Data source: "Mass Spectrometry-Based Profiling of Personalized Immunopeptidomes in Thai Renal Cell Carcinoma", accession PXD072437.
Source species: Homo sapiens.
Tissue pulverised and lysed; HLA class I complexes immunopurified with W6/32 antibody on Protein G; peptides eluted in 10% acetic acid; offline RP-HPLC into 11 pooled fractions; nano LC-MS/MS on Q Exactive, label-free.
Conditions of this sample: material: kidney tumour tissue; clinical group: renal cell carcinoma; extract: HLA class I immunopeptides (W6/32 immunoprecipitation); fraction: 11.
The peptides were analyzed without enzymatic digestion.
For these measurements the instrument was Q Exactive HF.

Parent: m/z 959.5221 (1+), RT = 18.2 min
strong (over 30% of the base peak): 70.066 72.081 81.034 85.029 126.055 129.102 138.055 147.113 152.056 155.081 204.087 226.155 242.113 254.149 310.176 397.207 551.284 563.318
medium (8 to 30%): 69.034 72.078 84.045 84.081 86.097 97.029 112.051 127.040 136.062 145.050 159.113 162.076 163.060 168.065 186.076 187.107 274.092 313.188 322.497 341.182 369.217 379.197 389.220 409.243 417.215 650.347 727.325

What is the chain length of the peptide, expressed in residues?
It contains 9 residues.

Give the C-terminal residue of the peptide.
Lysine [K].

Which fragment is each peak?
y1+	147.113
y3+	409.243
y5+	563.318
b3+	310.176
b4+	397.207
b6+	551.284
b7+	650.347
y1-H2O+	129.102
b4-H2O+	379.197
a1+	84.045
int. SPG	242.113
int. PGV	254.149
int. VSPG	341.182
int. PGVY	417.215
P immonium	70.066
V immonium	72.081
K-NH3 immonium	84.081

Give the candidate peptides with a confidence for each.
[Gln->pyro-Glu]-QVVSPGVYK
Probability correct: 0.98
Runners-up: none

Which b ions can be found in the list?
b3, b4, b6 and b7.

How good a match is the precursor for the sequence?
Error in ppm: +2.5 (calculated m/z 959.5197).